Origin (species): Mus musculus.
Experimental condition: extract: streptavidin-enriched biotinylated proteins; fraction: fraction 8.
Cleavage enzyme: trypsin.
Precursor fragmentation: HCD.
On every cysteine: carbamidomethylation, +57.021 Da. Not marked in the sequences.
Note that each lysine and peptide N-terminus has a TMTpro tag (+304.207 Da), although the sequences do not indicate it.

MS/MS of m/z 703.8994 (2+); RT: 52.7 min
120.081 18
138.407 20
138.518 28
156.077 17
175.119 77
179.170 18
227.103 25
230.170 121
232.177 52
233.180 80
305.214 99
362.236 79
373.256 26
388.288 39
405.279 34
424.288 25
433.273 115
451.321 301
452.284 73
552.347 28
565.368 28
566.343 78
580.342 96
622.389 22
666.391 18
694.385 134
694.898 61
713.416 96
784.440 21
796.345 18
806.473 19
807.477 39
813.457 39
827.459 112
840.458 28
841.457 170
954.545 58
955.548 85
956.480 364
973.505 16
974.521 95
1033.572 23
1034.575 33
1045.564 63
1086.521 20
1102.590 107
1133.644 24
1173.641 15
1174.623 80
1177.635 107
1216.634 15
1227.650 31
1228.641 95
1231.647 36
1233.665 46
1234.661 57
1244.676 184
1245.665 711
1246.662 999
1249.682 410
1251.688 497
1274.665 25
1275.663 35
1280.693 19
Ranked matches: {"GAFNFDK": 0.99}
PTMs: only the fixed ones
Calculated mass: 1405.7851 Da
Explained intensity: 31%
Annotation: 956.480 = b6+; 451.321 = y1+; 841.457 = b5+; 694.385 = b4+; 433.273 = b2+; 827.459 = y4+; 305.214 = whole tag; 713.416 = y3+; 580.342 = b3+; 974.521 = y5+; 362.236 = b1+; 566.343 = y2+; 1045.564 = y6+; 694.898 = precursor-H2O++; 813.457 = a5+; 405.279 = a2+; 552.347 = a3+; 666.391 = a4+; 120.081 = Imm-F